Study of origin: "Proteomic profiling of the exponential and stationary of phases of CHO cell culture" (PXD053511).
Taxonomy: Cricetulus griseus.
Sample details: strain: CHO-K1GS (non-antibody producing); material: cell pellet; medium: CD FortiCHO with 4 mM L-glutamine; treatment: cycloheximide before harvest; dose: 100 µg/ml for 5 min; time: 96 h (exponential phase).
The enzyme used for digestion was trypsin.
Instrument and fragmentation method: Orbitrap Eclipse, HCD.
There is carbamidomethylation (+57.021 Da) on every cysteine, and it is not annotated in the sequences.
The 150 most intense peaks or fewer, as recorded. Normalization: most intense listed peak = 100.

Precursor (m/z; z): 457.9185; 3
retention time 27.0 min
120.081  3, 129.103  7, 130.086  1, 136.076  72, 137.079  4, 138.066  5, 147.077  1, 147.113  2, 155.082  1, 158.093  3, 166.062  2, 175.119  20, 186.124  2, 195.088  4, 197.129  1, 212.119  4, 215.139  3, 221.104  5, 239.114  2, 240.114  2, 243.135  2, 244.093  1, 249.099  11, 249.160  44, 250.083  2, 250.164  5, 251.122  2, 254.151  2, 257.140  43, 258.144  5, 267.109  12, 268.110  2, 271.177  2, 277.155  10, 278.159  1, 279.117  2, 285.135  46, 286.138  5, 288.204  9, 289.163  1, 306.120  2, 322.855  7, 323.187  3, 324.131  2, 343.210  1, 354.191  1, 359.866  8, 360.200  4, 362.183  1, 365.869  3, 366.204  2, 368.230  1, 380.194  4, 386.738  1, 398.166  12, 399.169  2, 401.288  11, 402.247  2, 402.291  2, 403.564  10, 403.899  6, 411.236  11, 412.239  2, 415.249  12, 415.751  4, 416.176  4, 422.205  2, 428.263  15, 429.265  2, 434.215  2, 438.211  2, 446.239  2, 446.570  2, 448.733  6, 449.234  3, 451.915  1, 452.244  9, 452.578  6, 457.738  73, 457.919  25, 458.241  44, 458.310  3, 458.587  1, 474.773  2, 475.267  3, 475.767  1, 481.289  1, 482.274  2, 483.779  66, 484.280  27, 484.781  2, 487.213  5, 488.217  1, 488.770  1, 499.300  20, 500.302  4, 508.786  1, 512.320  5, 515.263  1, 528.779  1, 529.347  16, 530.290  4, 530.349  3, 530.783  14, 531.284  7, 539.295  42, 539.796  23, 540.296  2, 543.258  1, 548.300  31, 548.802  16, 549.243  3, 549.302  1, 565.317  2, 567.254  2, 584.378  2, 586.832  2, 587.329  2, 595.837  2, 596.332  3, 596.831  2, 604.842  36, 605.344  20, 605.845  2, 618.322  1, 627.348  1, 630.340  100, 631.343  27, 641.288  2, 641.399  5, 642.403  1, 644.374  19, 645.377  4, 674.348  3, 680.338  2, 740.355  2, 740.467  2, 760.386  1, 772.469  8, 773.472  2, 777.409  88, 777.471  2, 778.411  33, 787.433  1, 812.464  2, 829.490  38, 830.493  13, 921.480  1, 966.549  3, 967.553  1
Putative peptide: YLEHGKDQLLR
Assignment confidence: 99%
Mods: none; Chemical formula: C61H98N18O18; Precursor error: +2.2 ppm; Bonds covered: 10 of 10; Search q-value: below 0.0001; Observed mass: 1370.734 Da
Annotated peaks: y1 175.119, y2 288.204, y3 401.288, y4 529.347, y5 644.374, y6 772.469, y6++ 386.738, y7 829.490, y7++ 415.249, y8 966.549, y8++ 483.779, y8+++ 322.855, y9++ 548.300, y9+++ 365.869, y10++ 604.842, y10+++ 403.564, b2 277.155, b4 543.258, b7++ 422.205, y1-NH3 158.093, y2-NH3 271.177, y4-NH3 512.320, y5-NH3 627.348, y7-NH3 812.464, y8-H2O++ 474.773, y8-NH3++ 475.267, y9-H2O++ 539.295, y10-H2O++ 595.837, y10-NH3++ 596.332, a2 249.160, a4 515.263, p-H2O+++ 451.915, p-NH3+++ 452.244, p+++ 457.919, int. GK 186.124, int. HG 195.088, int. LE-CO 215.139, int. EH-CO 239.114, int. LE 243.135, int. DQ 244.093, int. EH-H2O 249.099, int. EH 267.109, int. EHG-H2O 306.120, int. EHG 324.131, int. LEH-H2O 362.183, int. LEH 380.194, int. HGKD 438.211, Imm-Y 136.076, Imm-Y isotope 137.079, a2 isotope 250.164, int. EH isotope 268.110, b2 isotope 278.159, y8+++ isotope 323.187, y9+++ isotope 366.204, y3 isotope 402.291, y10+++ isotope 403.899, y7++ isotope 415.751, p-NH3+++ isotope 452.578, y8-NH3++ isotope 475.767, y8++ isotope 484.280, y8++ 2nd isotope 484.781, y4 isotope 530.349, y9-H2O++ isotope 539.796, y9-H2O++ 2nd isotope 540.296, y9++ isotope 548.802, y9++ 2nd isotope 549.302, y10-NH3++ isotope 596.831, y10++ isotope 605.344, y10++ 2nd isotope 605.845, y5 isotope 645.377, y6 isotope 773.472, y7 isotope 830.493, y8 isotope 967.553
Further peaks fit a co-eluting peptide: HFMAPGVR/2 at m/z 457.74, with b2 285.135, b3 416.176, y4 428.263, b4 487.213, y5 499.300, y6 630.340, b6 641.288, b7 740.355, y7 777.409